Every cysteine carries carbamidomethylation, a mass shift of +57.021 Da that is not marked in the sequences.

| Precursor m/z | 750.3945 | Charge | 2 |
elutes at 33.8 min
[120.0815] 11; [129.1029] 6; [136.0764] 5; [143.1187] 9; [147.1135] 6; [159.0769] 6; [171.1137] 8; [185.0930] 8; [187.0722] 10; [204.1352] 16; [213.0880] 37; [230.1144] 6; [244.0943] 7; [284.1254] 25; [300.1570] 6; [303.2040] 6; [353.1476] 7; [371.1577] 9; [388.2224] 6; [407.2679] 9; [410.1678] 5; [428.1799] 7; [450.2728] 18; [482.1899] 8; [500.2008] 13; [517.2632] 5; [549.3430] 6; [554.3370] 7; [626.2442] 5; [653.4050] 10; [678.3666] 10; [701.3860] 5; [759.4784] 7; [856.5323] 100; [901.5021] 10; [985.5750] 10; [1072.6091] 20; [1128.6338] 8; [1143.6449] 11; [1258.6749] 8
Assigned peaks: y1 = 147.11, y2 = 204.14, y3 = 303.20, y4 = 450.27, y5 = 549.34, y7 = 759.48, y8 = 856.53, y9 = 985.58, y10 = 1072.61, y11 = 1143.64, y12 = 1258.67, y13++ = 678.37, b5 = 428.18, y1-H2O = 129.10, b5-H2O = 410.17, b7-H2O = 626.24, AS internal = 159.08, SP internal = 185.09, DA internal = 187.07, PD internal = 213.09, PDA internal = 284.13, SPDA internal = 371.16, PPLV internal = 407.27, PDASE internal = 500.20, PPLVF internal = 554.34, PPLVFV internal = 653.41, imm. F = 120.08
Top candidate: GSPDASEPPLVFVGK
Probability: 0.99
PTMs: none
Elemental formula: C68H106N16O22
Explained intensity: 81%
Measured neutral mass: 1498.774 Da

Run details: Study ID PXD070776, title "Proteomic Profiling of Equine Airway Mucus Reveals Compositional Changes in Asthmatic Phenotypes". Material from Equus caballus was analysed. The enzyme used for digestion was trypsin. The mass spectrometer used was Q Exactive HF, with HCD as the fragmentation method.